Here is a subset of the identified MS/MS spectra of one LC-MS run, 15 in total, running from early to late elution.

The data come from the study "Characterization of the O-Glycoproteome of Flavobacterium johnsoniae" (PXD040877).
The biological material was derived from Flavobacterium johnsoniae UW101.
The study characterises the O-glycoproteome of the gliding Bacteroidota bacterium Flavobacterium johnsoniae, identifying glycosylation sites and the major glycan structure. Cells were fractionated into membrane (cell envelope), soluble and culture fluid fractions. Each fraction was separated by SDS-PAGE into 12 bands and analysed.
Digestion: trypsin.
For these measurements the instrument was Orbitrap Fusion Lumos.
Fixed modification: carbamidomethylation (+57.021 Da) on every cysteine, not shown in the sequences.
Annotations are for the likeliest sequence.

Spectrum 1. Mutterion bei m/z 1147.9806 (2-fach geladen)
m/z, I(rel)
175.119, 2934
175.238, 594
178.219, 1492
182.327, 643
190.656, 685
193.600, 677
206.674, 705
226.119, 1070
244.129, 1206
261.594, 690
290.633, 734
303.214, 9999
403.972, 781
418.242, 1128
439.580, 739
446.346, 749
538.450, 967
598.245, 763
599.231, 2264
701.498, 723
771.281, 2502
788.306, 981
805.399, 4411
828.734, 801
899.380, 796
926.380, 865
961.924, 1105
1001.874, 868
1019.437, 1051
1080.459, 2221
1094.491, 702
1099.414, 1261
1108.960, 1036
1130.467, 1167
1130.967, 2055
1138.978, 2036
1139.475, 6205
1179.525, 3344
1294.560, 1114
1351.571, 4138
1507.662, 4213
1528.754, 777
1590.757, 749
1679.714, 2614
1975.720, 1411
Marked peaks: 175.119 (y1 +R) | 303.214 (y2 +K) | 418.242 (y3 +D) | 805.399 (y6 +NCI) | 1080.459 (y8 +CD) | 1179.525 (y9 +V) | 1294.560 (y10 +D) | 1351.571 (y11 +G) | 1507.662 (y13 +GV) | 1679.714 (y15 +GD) | 961.924 (y17^2 +KD) | 1019.437 (y18^2 +D) | 788.306 (b7) | 598.245 (b5-18) | 599.231 (b5-17) | 771.281 (b7-17) | 926.380 (b9-18) | 1099.414 (b11-17) | 1975.720 (b18-17) | 1138.978 (precursor-18^2) | 1139.475 (precursor-17^2) | 244.129 (internal DK)
Shortlist:
1. QEDKDGDGVGDVCDNCIDKR (confidence 99%)
Mods: only the fixed ones
Cleavages seen: 12 of 19

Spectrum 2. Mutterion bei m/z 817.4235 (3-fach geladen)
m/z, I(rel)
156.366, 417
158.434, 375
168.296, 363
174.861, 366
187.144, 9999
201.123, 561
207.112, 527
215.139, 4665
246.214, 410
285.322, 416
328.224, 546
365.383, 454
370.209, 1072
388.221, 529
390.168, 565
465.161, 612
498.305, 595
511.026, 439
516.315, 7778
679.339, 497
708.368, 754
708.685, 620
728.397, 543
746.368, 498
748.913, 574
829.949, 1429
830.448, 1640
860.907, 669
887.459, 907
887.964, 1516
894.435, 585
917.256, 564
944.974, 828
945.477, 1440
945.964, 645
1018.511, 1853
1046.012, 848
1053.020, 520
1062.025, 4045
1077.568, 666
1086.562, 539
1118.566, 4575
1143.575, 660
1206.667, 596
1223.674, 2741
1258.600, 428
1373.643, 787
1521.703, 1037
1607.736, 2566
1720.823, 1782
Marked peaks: 516.315 (y5) | 728.397 (y7 +PD) | 1223.674 (y11) | 829.949 (y15^2) | 887.459 (y16^2 +D) | 944.974 (y17^2 +D) | 1018.511 (y18^2 +F) | 1062.025 (y19^2 +S) | 1118.566 (y20^2 +I) | 215.139 (b2 +TI) | 328.224 (b3 +I) | 498.305 (y5-18) | 1053.020 (y19-18^2) | 1143.575 (b21-18^2) | 187.144 (a2) | 201.123 (internal IS) | 370.209 (internal SGKP) | 465.161 (internal SFDD) | 708.368 (internal PLREPD) | 830.448 (y15^2+i) | 887.964 (y16^2+i) | 945.477 (y17^2+i)
Shortlist:
1. TIISFDDYSGKPLREPDPSGKK (confidence 90%)
Mods: none
Cleavages seen: 9 of 21

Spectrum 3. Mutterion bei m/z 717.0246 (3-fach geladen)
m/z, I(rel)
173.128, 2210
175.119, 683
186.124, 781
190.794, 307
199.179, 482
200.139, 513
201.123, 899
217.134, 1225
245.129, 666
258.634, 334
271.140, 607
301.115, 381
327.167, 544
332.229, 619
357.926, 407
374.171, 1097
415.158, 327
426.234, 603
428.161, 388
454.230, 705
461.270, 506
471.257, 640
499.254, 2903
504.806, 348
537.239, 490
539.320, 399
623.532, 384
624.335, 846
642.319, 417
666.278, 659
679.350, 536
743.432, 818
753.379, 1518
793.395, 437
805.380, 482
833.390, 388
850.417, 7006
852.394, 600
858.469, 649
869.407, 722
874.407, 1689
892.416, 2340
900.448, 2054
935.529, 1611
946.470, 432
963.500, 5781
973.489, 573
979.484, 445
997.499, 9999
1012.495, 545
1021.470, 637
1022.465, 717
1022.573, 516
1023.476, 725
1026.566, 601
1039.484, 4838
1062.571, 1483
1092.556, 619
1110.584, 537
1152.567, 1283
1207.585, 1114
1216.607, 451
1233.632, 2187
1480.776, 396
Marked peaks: 332.229 (y3 +GKK) | 461.270 (y4 +E) | 624.335 (y5 +Y) | 753.379 (y6 +E) | 900.448 (y7 +F) | 997.499 (y8 +P) | 499.254 (y8^2) | 1110.584 (y9 +I) | 642.319 (b6) | 805.380 (b7 +Y) | 892.416 (b8 +S) | 1039.484 (b9 +F) | 1152.567 (b10 +I) | 979.484 (y8-18) | 874.407 (b8-18) | 1021.470 (b9-18) | 1022.465 (b9-17) | 186.124 (internal GK) | 217.134 (internal PF-28) | 245.129 (internal PF) | 271.140 (internal VGN) | 374.171 (internal PFE) | 415.158 (internal GNNE) | 537.239 (internal PFEY) | 666.278 (internal PFEYE) | 1023.476 (b9-17+i)
Shortlist:
1. KVGNNEYSFIPFEYEGKK (confidence 99%)
Mods: none
Cleavages seen: 10 of 17

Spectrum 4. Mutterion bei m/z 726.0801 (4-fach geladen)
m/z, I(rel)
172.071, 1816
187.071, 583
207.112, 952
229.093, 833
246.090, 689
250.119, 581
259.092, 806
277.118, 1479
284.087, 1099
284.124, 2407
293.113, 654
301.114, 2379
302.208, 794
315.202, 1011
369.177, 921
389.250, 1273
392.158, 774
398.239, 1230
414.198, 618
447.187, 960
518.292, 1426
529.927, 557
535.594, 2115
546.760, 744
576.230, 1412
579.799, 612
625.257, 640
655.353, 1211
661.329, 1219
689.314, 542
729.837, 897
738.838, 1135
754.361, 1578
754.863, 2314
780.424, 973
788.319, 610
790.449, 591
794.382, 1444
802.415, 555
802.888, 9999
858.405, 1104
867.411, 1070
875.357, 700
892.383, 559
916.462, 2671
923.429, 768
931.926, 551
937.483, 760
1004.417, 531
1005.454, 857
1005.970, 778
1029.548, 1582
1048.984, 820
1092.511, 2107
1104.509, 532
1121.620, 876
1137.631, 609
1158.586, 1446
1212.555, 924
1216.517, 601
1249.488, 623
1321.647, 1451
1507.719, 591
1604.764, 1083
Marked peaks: 389.250 (y3 +NKK) | 518.292 (y4 +E) | 655.353 (y5 +H) | 802.415 (y6 +F) | 916.462 (y7 +N) | 1029.548 (y8 +I) | 1158.586 (y9 +E) | 579.799 (y9^2) | 1321.647 (y10 +Y) | 661.329 (y10^2) | 1507.719 (y12 +GE) | 754.361 (y12^2) | 1604.764 (y13 +P) | 802.888 (y13^2) | 535.594 (y13^3) | 867.411 (y14^2 +E) | 931.926 (y15^2 +E) | 1005.454 (y16^2 +F) | 1048.984 (y17^2 +S) | 172.071 (b2 +GN) | 301.114 (b3 +E) | 414.198 (b4 +I) | 892.383 (b8) | 794.382 (y13-17^2) | 858.405 (y14-18^2) | 923.429 (y15-17^2) | 284.087 (b3-17) | 625.257 (b6-17) | 788.319 (b7-17) | 875.357 (b8-17) | 187.071 (internal GE) | 229.093 (internal NN) | 259.092 (internal EE) | 277.118 (internal FE) | 284.124 (internal EPG) | 293.113 (internal EY) | 392.158 (internal NNY) | 447.187 (internal PGEY) | 576.230 (internal PGEYE) | 689.314 (internal PGEYEI) | 754.863 (y12^2+i)
Shortlist:
1. GNEINNYSFEEPGEYEINFHENKK (confidence 99%)
Mods: none
Cleavages seen: 17 of 23

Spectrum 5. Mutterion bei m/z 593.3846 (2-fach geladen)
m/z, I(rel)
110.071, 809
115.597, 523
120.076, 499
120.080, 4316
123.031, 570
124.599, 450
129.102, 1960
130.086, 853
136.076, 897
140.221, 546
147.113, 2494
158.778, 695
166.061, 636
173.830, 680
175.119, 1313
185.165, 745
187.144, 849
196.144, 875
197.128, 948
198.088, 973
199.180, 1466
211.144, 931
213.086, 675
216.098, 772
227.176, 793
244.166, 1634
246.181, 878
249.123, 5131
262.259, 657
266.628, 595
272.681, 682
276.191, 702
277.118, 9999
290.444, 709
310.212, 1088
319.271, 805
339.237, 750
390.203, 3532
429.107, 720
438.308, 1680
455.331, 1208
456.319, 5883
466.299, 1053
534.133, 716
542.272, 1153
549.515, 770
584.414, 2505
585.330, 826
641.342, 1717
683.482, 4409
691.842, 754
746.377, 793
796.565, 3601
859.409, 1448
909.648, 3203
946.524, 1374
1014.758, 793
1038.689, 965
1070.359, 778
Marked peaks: 147.113 (y1 +K) | 246.181 (y2 +V) | 456.319 (y4 +PI) | 584.414 (y5 +K) | 683.482 (y6 +V) | 796.565 (y7 +I) | 909.648 (y8 +L) | 455.331 (y8^2) | 1038.689 (y9 +E) | 277.118 (b2 +FE) | 390.203 (b3 +L) | 129.102 (y1-18) | 130.086 (y1-17) | 438.308 (y4-18) | 249.123 (a2) | 199.180 (internal LI-28) | 211.144 (internal PI) | 227.176 (internal LI) | 310.212 (internal PIV) | 339.237 (internal KPI) | 120.080 (imm. F)
Shortlist:
1. FELIVKPIVK (confidence 99%)
Mods: none
Cleavages seen: 8 of 9

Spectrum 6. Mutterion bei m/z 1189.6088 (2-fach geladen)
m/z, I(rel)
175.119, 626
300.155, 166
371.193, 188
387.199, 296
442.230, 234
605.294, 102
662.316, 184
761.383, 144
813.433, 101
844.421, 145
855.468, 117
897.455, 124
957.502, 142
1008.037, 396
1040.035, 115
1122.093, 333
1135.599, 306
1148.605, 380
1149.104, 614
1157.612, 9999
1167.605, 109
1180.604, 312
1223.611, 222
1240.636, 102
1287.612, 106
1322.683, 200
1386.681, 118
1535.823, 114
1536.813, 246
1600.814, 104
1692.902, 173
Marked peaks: 175.119 (y1 +R) | 387.199 (y3 +PD) | 1040.035 (y19^2) | 300.155 (b3 +AVE) | 371.193 (b4 +A) | 442.230 (b5 +A) | 605.294 (b6 +Y) | 662.316 (b7 +G) | 761.383 (b8 +V) | 1240.636 (y11-64) | 1287.612 (y11-17) | 1386.681 (y12-17) | 1600.814 (y14-17) | 1008.037 (y19-64^2) | 844.421 (b9-18) | 957.502 (b10-18) | 1157.612 (precursor-64^2) | 1180.604 (precursor-18^2)
Shortlist:
1. AVEAAYGVTIVSVNTM(ox)NVRPDR (confidence 90%)
Mods: oxidation on M16
Cleavages seen: 8 of 21

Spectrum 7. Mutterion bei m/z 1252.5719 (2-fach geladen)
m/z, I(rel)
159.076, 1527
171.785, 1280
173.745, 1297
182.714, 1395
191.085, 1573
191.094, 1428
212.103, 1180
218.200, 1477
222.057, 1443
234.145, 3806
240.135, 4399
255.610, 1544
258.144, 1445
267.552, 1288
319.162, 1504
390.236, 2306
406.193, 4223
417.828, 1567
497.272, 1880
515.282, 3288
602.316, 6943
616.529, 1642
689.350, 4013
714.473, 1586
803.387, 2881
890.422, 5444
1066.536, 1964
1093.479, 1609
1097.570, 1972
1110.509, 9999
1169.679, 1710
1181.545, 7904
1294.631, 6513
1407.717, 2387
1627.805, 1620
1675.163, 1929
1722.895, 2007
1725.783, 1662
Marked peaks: 319.162 (y3 +GDK) | 406.193 (y4 +S) | 602.316 (y6 +PV) | 689.350 (y7 +S) | 803.387 (y8 +N) | 890.422 (y9 +S) | 1110.509 (y11 +GY) | 1181.545 (y12 +A) | 1294.631 (y13 +L) | 1407.717 (y14 +I) | 1627.805 (y16 +GY) | 1093.479 (y11-17) | 191.085 (a2)
Shortlist:
1. SMEQTADNGYILAGYSNSPVSGDK (confidence 90%)
Mods: none
Cleavages seen: 11 of 23

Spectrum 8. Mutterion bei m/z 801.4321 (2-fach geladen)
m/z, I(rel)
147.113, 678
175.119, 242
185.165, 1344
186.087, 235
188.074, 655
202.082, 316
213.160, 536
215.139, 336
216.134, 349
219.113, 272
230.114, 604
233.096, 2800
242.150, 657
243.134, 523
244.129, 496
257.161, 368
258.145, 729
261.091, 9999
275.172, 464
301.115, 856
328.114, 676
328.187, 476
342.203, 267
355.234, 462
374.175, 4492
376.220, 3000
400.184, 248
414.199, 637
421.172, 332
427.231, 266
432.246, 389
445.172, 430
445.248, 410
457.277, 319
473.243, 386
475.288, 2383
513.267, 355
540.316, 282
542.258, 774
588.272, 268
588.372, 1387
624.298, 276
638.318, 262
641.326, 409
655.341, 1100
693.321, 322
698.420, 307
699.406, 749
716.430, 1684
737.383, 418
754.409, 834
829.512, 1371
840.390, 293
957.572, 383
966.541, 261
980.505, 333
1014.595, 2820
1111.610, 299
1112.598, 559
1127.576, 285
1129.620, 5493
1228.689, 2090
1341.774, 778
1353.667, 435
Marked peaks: 147.113 (y1 +K) | 275.172 (y2 +Q) | 376.220 (y3 +T) | 475.288 (y4 +V) | 588.372 (y5 +I) | 716.430 (y6 +Q) | 829.512 (y7 +I) | 957.572 (y8 +Q) | 1014.595 (y9 +G) | 1129.620 (y10 +D) | 1228.689 (y11 +V) | 1341.774 (y12 +L) | 261.091 (b2 +ME) | 374.175 (b3 +L) | 473.243 (b4 +V) | 588.272 (b5 +D) | 1127.576 (b10) | 257.161 (y2-18) | 258.145 (y2-17) | 457.277 (y4-18) | 698.420 (y6-18) | 699.406 (y6-17) | 1111.610 (y10-18) | 1112.598 (y10-17) | 233.096 (a2) | 445.248 (a4) | 185.165 (internal LV-28) | 186.087 (internal GQ) | 213.160 (internal LV) | 215.139 (internal EL-28) | 230.114 (internal TQ) | 242.150 (internal QI) | 243.134 (internal EL) | 301.115 (internal DGQ) | 328.187 (internal LVD) | 342.203 (internal ELV) | 355.234 (internal IQI) | 400.184 (internal VDGQ) | 414.199 (internal DGQI) | 427.231 (internal GQIQ)
Shortlist:
1. MELVDGQIQIVTQK (confidence 99%)
Mods: none
Cleavages seen: 12 of 13

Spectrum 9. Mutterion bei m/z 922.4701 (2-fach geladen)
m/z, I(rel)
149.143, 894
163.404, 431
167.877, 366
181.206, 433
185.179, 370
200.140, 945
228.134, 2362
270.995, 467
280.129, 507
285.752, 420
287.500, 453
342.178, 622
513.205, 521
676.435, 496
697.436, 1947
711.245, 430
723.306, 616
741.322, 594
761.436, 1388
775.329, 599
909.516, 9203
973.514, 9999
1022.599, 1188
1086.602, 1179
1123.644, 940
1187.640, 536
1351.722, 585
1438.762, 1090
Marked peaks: 761.436 (y6) | 973.514 (y8 +PD) | 1086.602 (y9 +I) | 1187.640 (y10 +T) | 228.134 (b2 +NL) | 342.178 (b3 +N) | 697.436 (y6-64) | 909.516 (y8-64) | 1022.599 (y9-64) | 1123.644 (y10-64) | 1438.762 (y13-64) | 741.322 (b7-17) | 200.140 (a2)
Shortlist:
1. NLNSNNTIPDLNVM(ox)IR (confidence 90%)
Mods: oxidation on M14
Cleavages seen: 6 of 15

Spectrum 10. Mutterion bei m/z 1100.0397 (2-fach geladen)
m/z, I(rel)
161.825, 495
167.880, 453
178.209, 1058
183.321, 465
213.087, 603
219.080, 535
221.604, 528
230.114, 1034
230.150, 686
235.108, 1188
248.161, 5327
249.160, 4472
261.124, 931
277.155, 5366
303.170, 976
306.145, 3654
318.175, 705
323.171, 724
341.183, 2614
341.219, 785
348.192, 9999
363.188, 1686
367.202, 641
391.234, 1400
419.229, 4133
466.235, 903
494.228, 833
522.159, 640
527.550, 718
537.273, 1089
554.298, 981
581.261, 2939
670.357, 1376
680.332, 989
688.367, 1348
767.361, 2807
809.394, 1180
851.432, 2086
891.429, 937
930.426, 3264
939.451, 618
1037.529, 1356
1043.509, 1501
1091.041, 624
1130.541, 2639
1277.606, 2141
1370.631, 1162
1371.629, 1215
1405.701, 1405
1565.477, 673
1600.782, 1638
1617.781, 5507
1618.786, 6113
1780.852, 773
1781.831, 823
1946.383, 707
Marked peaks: 248.161 (y2 +TK) | 363.188 (y3 +D) | 494.228 (y4 +M) | 581.261 (y5 +S) | 680.332 (y6 +V) | 767.361 (y7 +S) | 930.426 (y8 +Y) | 1043.509 (y9 +I) | 1130.541 (y10 +S) | 1277.606 (y11 +F) | 1405.701 (y12 +K) | 1617.781 (y14 +PD) | 809.394 (y14^2) | 1780.852 (y15 +Y) | 277.155 (b2 +LY) | 348.192 (b3 +A) | 419.229 (b4 +A) | 230.150 (y2-18) | 249.160 (a2) | 391.234 (a4) | 1091.041 (precursor-18^2) | 213.087 (internal PD) | 219.080 (internal SM) | 235.108 (internal YA) | 261.124 (internal YP) | 306.145 (internal YAA) | 341.183 (internal PDK) | 688.367 (internal PDKFSI) | 1618.786 (y14+i)
Shortlist:
1. LYAAYPDKFSIYSVSMDTK (confidence 99%)
Mods: none
Cleavages seen: 15 of 18

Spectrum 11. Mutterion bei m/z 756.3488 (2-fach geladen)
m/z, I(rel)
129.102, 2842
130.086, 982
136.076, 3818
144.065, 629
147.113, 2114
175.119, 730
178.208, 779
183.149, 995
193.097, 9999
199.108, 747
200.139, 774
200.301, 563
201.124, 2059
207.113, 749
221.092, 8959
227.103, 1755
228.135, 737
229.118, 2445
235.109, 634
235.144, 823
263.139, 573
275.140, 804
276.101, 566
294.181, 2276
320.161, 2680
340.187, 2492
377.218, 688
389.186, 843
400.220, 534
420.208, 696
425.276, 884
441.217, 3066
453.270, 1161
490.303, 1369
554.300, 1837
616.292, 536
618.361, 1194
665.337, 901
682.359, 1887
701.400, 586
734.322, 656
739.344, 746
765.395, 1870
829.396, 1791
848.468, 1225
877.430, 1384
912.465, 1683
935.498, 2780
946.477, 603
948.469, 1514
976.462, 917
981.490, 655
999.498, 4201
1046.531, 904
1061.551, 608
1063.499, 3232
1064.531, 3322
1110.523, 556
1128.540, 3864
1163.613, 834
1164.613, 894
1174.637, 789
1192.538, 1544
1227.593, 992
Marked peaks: 147.113 (y1 +K) | 294.181 (y2 +F) | 441.217 (y3 +M(ox)) | 554.300 (y4 +L) | 682.359 (y5 +Q) | 829.396 (y6 +M(ox)) | 976.462 (y7 +F) | 1063.499 (y8 +S) | 1192.538 (y9 +E) | 221.092 (b2 +GY) | 320.161 (b3 +V) | 129.102 (y1-18) | 130.086 (y1-17) | 377.218 (y3-64) | 490.303 (y4-64) | 618.361 (y5-64) | 665.337 (y5-17) | 765.395 (y6-64) | 912.465 (y7-64) | 999.498 (y8-64) | 1128.540 (y9-64) | 193.097 (a2) | 201.124 (internal VE-28) | 207.113 (internal SF-28) | 229.118 (internal VE) | 235.109 (internal SF) | 235.144 (internal YV-28) | 263.139 (internal YV) | 276.101 (internal M(ox)Q) | 389.186 (internal M(ox)QL) | 136.076 (imm. Y)
Shortlist:
1. GYVESFM(ox)QLM(ox)FK (confidence 99%)
Mods: oxidation on M7 and oxidation on M10
Cleavages seen: 10 of 11

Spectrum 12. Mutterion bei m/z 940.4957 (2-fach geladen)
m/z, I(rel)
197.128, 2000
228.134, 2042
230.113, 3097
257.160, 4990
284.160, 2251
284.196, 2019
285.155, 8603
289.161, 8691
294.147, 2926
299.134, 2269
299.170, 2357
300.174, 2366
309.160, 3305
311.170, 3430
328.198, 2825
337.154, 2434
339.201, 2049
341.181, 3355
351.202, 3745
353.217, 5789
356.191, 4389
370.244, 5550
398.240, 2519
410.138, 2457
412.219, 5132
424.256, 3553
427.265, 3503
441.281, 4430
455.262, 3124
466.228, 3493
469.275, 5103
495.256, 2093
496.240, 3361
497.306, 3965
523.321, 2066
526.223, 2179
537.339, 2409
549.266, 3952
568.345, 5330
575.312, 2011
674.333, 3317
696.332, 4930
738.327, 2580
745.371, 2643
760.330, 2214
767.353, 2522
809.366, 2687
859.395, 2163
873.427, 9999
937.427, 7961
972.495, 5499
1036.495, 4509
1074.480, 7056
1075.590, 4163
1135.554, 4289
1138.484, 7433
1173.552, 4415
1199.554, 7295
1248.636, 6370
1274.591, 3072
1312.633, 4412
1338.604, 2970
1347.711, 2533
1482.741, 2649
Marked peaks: 294.147 (y2 +M(ox)K) | 738.327 (y6) | 809.366 (y7 +A) | 937.427 (y9 +GA) | 1036.495 (y10 +V) | 1199.554 (y11 +Y) | 1312.633 (y12 +L) | 1482.741 (y14 +AV) | 299.170 (b4) | 398.240 (b5 +V) | 469.275 (b6 +A) | 568.345 (b7 +V) | 674.333 (y6-64) | 745.371 (y7-64) | 873.427 (y9-64) | 972.495 (y10-64) | 1135.554 (y11-64) | 1248.636 (y12-64) | 1347.711 (y13-64) | 370.244 (a5) | 441.281 (a6) | 228.134 (internal GVA) | 230.113 (internal AAS) | 284.196 (internal AVL) | 285.155 (internal AGGV)
Shortlist:
1. LAGGVAVLYVGAASEVEM(ox)K (confidence 99%)
Mods: oxidation on M18
Cleavages seen: 10 of 18

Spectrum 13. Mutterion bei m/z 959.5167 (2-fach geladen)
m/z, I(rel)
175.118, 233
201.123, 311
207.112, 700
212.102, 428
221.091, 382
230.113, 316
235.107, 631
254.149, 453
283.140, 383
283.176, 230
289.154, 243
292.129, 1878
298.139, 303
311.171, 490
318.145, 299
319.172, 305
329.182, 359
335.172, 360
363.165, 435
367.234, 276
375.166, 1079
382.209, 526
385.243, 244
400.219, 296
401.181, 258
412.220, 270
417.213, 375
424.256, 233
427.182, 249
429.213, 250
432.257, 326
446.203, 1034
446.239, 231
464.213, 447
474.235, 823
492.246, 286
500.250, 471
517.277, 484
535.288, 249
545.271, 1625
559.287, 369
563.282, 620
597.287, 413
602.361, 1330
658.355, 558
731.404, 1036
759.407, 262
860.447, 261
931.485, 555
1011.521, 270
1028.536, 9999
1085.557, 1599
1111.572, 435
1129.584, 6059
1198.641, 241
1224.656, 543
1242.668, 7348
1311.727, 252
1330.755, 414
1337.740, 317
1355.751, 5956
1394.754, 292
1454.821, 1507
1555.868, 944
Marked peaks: 175.118 (y1 +R) | 319.172 (y3 +GS) | 432.257 (y4 +I) | 602.361 (y6 +GI) | 731.404 (y7 +E) | 860.447 (y8 +E) | 931.485 (y9 +A) | 1028.536 (y10 +P) | 1129.584 (y11 +T) | 1242.668 (y12 +L) | 1355.751 (y13 +I) | 1454.821 (y14 +V) | 1555.868 (y15 +T) | 235.107 (b2 +AY) | 292.129 (b3 +G) | 363.165 (b4 +A) | 464.213 (b5 +T) | 563.282 (b6 +V) | 1111.572 (y11-18) | 1224.656 (y12-18) | 1337.740 (y13-18) | 446.203 (b5-18) | 545.271 (b6-18) | 658.355 (b7-18) | 207.112 (a2) | 335.172 (a4) | 535.288 (a6) | 201.123 (internal TV) | 212.102 (internal GAT-18) | 221.091 (internal YG) | 230.113 (internal GAT) | 298.139 (internal PAE) | 329.182 (internal GATV) | 385.243 (internal ATVI) | 427.182 (internal PAEE) | 597.287 (internal PAEEGI)
Shortlist:
1. AYGATVILTPAEEGIIGSR (confidence 99%)
Mods: none
Cleavages seen: 15 of 18

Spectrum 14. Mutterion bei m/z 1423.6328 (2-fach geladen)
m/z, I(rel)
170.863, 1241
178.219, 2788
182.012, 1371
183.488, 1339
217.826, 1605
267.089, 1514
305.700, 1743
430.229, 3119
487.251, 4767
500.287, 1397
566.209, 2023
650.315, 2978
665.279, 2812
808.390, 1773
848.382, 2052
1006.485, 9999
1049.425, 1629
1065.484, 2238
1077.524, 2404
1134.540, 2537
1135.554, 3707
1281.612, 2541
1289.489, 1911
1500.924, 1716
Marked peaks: 430.229 (y4) | 487.251 (y5 +G) | 650.315 (y6 +Y) | 808.390 (y8 +SA) | 1006.485 (y10 +PT) | 1077.524 (y11 +A) | 1134.540 (y12 +G) | 1281.612 (y13 +F) | 566.209 (b5) | 665.279 (b6 +V)
Shortlist:
1. SDTFDVVTYNM(ox)EFFGAPTSAYGPADK (confidence 90%)
Mods: oxidation on M11
Cleavages seen: 10 of 25

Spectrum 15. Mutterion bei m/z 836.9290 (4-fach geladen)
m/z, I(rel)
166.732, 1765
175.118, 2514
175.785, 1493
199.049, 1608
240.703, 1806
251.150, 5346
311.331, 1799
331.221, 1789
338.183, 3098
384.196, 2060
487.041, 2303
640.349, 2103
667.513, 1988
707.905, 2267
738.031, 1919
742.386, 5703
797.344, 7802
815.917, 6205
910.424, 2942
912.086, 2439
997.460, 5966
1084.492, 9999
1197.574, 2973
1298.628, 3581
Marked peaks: 175.118 (y1 +R) | 338.183 (y2 +Y) | 797.344 (y6) | 910.424 (y7 +L) | 997.460 (y8 +S) | 1084.492 (y9 +S) | 1197.574 (y10 +L) | 1298.628 (y11 +T) | 251.150 (b2 +IH) | 640.349 (b5 +LFE) | 742.386 (b13^2) | 815.917 (b14^2 +F)
Shortlist:
1. IHLFEKPAFDVEGFLVGFTLSSLNSEEYR (confidence 90%)
Mods: none
Cleavages seen: 12 of 28